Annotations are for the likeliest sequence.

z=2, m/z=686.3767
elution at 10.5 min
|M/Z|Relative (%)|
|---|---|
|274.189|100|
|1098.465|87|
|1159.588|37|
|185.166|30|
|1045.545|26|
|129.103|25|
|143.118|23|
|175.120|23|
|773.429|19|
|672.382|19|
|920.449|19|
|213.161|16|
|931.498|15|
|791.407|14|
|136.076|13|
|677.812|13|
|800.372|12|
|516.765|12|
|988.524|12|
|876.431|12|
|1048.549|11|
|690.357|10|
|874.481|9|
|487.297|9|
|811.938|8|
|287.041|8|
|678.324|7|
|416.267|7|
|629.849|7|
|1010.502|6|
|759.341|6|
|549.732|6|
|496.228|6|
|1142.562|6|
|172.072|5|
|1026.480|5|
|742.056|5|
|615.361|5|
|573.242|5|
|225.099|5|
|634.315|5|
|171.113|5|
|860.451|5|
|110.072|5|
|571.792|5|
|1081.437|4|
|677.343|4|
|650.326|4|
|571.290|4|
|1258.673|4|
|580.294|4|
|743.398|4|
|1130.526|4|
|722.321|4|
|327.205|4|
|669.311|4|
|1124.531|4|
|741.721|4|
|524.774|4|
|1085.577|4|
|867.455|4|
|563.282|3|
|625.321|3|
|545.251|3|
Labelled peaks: GGG internal 172.07, y1 175.12, a2 185.17, b2 213.16, b3 327.21, y4 416.27, y5 487.30, y13-H2O 2+ 571.29, y13-H2O 2+ M+1 571.79, y13 2+ 580.29, y6 615.36, y7 672.38, y8 773.43, y9 874.48, y10 931.50, y11 988.52, y12 1045.55, y13-NH3 1142.56, y13 1159.59
Peptide call: LVNGGGTTGQAGALR, 99%
Modifications: none | Molecular formula: C56H98N20O20 | Precursor error: +8.9 ppm | Explained intensity: 33% | Bonds covered: 11 of 14 | Species: Acididesulfobacillus acetoxydans | Cleavage: one end was not made by the enzyme | Order not fixed by the main ion series: L1-V2, G12-L14

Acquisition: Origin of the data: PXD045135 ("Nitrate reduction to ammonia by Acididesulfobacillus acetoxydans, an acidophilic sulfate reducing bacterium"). This one is from Acididesulfobacillus acetoxydans. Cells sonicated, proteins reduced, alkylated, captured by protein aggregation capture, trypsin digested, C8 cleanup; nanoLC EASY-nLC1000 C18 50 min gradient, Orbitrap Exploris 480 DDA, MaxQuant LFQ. Sample details: strain: DSM 29876; material: cells; medium: anoxic basal medium with glycerol and yeast extract; time: mid-exponential phase; treatment: sulfate as electron acceptor (20 mM sulfate). The digest was prepared with trypsin. Which instrument and fragmentation? Orbitrap Exploris 480 and HCD.